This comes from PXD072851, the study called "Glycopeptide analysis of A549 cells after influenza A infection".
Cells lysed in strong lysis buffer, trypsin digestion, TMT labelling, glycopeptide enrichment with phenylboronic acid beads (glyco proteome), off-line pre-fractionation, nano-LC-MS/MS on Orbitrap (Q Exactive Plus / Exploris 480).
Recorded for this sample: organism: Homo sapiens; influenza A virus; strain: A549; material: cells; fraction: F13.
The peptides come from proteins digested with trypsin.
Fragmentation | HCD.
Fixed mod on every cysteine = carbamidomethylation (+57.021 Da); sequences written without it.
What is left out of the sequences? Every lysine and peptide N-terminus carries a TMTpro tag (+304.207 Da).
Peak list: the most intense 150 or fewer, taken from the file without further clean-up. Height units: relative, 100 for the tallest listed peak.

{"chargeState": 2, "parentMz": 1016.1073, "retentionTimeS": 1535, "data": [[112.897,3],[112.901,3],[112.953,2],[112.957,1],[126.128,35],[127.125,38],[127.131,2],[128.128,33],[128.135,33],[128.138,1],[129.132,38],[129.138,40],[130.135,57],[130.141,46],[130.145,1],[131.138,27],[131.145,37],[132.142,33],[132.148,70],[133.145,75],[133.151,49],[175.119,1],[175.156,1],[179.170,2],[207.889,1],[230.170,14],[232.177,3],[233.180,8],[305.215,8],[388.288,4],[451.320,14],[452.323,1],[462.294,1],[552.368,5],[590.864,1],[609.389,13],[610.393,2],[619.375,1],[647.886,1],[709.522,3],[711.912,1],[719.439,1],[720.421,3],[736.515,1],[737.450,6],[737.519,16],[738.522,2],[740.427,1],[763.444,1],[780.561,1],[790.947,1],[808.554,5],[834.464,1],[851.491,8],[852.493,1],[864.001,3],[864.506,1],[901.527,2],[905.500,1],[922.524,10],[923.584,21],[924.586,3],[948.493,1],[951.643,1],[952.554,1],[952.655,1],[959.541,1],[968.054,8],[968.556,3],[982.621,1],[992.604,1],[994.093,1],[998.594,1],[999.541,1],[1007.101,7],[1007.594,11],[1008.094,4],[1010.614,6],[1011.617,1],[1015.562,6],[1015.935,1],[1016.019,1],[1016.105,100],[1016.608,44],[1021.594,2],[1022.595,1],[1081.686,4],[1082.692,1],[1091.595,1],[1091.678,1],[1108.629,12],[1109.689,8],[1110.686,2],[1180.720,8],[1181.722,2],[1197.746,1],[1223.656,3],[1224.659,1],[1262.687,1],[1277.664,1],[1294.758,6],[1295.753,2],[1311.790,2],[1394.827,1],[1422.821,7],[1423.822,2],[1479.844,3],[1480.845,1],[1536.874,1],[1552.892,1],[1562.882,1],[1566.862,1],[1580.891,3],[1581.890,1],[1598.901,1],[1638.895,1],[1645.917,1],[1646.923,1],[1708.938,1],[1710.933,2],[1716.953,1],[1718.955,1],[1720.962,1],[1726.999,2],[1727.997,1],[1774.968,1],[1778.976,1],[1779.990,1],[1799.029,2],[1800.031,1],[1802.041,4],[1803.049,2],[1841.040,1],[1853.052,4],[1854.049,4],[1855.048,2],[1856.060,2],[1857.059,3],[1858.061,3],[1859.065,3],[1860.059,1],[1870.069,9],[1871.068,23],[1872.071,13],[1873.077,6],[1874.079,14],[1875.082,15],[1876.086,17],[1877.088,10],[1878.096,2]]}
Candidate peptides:
- KADSVANQGTK | high
Modified residues: only the fixed ones
Elemental formula: C69[13C]21H154N18[15N]6O27
Matched intensity: 81%
Bonds covered: 10 of 10
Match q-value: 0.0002
Species: Homo sapiens
Annotated peaks: 126.128 -> reporter ion, 127.125 -> reporter ion, 127.131 -> reporter ion, 128.128 -> reporter ion, 128.135 -> reporter ion, 128.138 -> reporter ion, 129.132 -> reporter ion, 129.138 -> reporter ion, 130.135 -> reporter ion, 130.141 -> reporter ion, 130.145 -> reporter ion, 131.138 -> reporter ion, 131.145 -> reporter ion, 132.142 -> reporter ion, 132.148 -> reporter ion, 133.145 -> reporter ion, 133.151 -> reporter ion, 305.215 -> cleaved tag, 451.320 -> y1, 452.323 -> y1 M+1, 552.368 -> y2, 590.864 -> b6++, 609.389 -> y3, 610.393 -> y3 M+1, 647.886 -> b7++, 709.522 -> a1, 711.912 -> b8++, 719.439 -> y4-H2O, 720.421 -> y4-NH3, 737.450 -> y4, 737.519 -> b1, 738.522 -> b1 M+1, 740.427 -> b9++, 780.561 -> a2, 790.947 -> b10++, 808.554 -> b2, 834.464 -> y5-NH3, 851.491 -> y5, 852.493 -> y5 M+1, 905.500 -> y6-NH3, 922.524 -> y6, 923.584 -> b3, 924.586 -> b3 M+1, 982.621 -> a4, 992.604 -> b4-H2O, 1007.101 -> p-H2O++, 1007.594 -> p-NH3++, 1008.094 -> p-NH3++ M+1, 1010.614 -> b4, 1011.617 -> b4 M+1, 1016.105 -> p++, 1016.608 -> p++ M+1, 1021.594 -> y7, 1022.595 -> y7 M+1, 1081.686 -> a5, 1082.692 -> a5 M+1, 1091.595 -> y8-NH3, 1091.678 -> b5-H2O, 1108.629 -> y8, 1109.689 -> b5, 1110.686 -> b5 M+1, 1180.720 -> b6, 1181.722 -> b6 M+1, 1223.656 -> y9, 1224.659 -> y9 M+1, 1277.664 -> y10-NH3, 1294.758 -> b7, 1295.753 -> b7 M+1, 1394.827 -> a8, 1422.821 -> b8, 1423.822 -> b8 M+1, 1479.844 -> b9, 1480.845 -> b9 M+1, 1552.892 -> a10, 1562.882 -> b10-H2O, 1580.891 -> b10, 1581.890 -> b10 M+1